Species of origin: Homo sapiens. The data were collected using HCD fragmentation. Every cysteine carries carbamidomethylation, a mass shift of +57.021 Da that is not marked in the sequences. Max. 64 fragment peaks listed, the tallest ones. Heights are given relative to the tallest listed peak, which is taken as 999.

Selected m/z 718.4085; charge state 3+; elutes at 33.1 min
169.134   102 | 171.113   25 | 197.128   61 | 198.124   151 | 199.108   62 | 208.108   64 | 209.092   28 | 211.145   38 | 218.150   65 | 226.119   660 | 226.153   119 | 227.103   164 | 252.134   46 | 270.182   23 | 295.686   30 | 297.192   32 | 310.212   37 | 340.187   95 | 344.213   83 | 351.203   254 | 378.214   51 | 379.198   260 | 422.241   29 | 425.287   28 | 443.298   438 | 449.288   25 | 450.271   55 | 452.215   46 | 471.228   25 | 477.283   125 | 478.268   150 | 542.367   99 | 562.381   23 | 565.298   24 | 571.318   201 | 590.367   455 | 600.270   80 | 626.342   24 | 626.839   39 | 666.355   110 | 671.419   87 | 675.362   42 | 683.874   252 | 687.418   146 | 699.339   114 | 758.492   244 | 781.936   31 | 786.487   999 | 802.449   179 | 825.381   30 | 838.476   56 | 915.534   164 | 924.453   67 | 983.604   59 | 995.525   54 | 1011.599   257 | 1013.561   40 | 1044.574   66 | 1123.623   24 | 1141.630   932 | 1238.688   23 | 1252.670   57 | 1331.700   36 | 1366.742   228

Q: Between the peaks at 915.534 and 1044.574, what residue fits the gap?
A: The distance between the peaks is 129.040, which fits the residue mass of glutamate (E), 129.043.

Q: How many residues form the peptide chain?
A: Number of residues: 20.

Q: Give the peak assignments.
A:
- y(2) +AK, 218.150
- y(4) +PK, 443.298
- y(5) +V, 542.367
- y(7) +ME, 802.449
- y(8) +I, 915.534
- y(9) +E, 1044.574
- y(10) +P, 1141.630
- y(10)^2, 571.318
- y(12) +PQ, 1366.742
- y(12)^2, 683.874
- y(14)^2 +PV, 781.936
- y(15)^2 +L, 838.476
- b(2) +[Gln->pyro-Glu]-QP, 209.092
- b(4) +AV, 379.198
- b(5) +V, 478.268
- b(12), 1238.688
- y(4)-H2O, 425.287
- y(10)-H2O, 1123.623
- y(11)-NH3, 1252.670
- y(11)-H2O^2, 626.342
- y(11)-NH3^2, 626.839
- y(12)-NH3^2, 675.362
- a(3), 252.134
- a(4), 351.203
- a(5), 450.271
- int(PV-CO), 169.134
- int(AV), 171.113
- int(PV), 197.128
- int(PQ-CO), 198.124
- int(PE-CO), 199.108
- int(LP), 211.145
- int(PQ), 226.119
- int(PK), 226.153
- int(PE), 227.103
- int(AVV), 270.182
- int(PKA), 297.192
- int(VLP), 310.212
- int(PEI), 340.187
- int(PVPQ), 422.241
- int(PQPE), 452.215
- int(PEIM), 471.228
- int(PQPEI), 565.298
- int(PEIME), 600.270
- int(PEIMEV), 699.339

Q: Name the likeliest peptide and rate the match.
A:
* [Gln->pyro-Glu]-QPAVVLPVPQPEIMEVPKAK: very high, 99%

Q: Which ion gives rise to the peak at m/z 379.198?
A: m/z 379.198 is labelled b(4), which refers to the first 4 residues (QPAV), charge 1+.